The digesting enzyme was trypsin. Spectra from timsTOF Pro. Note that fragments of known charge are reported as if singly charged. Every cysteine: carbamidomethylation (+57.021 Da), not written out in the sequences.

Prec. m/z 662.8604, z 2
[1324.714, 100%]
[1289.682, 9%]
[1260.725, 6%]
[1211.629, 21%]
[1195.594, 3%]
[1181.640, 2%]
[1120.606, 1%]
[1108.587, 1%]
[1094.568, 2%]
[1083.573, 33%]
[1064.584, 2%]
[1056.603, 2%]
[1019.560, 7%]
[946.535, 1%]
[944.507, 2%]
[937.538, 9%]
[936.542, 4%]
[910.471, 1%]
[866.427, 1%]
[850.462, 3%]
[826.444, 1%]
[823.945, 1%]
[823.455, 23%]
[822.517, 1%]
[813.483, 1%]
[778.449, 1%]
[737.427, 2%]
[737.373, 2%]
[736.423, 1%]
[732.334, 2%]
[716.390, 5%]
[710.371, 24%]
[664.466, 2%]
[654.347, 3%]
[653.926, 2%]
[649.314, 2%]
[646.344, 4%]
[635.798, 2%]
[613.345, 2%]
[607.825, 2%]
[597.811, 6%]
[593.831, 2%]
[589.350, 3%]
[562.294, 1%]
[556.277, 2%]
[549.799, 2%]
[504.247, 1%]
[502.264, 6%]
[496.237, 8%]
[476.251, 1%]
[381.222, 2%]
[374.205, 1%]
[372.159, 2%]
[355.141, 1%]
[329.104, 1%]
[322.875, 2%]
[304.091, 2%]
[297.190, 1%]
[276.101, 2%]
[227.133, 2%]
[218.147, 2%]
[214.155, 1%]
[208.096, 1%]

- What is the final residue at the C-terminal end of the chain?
  Lysine, symbol K.

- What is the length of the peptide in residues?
  Residue count: 10.

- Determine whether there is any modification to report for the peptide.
  Yes. To be listed: oxidation on M3 and hydroxyisobutyrylation on K6.

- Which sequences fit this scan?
  LQM(+15.99)ILK(+86.04)DYAK
Match probability: 0.90

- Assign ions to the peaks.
  218.147: y2
496.237: y4
710.371: y5
823.455: y6
936.542: y7
1083.573: y8
1211.629: y9
502.264: b4
944.507: b7
597.811: y9-NH3++
372.159: b3-NH3
214.155: a2
654.347: precursor-NH3++
1324.714: precursor